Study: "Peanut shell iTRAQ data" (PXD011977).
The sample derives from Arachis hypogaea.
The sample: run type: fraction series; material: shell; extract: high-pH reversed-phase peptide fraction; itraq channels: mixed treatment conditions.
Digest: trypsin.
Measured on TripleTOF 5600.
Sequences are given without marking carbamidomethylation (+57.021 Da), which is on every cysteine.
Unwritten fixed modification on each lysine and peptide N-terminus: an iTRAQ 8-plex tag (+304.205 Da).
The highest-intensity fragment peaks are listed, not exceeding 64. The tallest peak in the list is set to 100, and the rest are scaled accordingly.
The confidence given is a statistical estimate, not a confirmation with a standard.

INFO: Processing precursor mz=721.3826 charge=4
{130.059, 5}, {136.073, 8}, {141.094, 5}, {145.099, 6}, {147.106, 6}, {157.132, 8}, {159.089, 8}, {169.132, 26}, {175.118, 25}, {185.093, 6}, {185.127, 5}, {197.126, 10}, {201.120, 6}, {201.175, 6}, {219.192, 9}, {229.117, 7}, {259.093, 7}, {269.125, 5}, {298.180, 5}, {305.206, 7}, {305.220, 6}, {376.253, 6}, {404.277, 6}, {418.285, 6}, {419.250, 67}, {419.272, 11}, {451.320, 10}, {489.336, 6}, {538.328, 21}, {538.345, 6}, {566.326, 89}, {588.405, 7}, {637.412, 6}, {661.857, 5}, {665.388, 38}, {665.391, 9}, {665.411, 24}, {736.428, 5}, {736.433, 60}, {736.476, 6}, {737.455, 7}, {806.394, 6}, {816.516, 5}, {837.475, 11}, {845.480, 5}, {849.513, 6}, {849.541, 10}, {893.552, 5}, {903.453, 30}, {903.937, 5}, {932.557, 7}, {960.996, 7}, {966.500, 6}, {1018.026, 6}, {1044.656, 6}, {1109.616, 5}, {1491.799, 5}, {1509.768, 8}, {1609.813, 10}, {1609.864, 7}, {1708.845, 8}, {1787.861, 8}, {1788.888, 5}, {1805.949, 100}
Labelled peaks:
ion	m/z
y1	175.12
y6	837.48
y7	966.50
y10^2	661.86
y13	1609.81
y14	1708.85
y15	1805.95
y15^2	903.45
b1	419.25
b2	566.33
b3	665.39
b4	736.43
b5	849.51
y15-NH3	1788.89
a2	538.33
internal AI-CO	157.13
internal PV-CO	169.13
internal AI	185.13
internal PV	197.13
internal LD	229.12
Y immonium	136.07
W immonium	159.09
Call: NFVAILDPVTGEAEREYWSLLR
Confidence in the match: 0.99
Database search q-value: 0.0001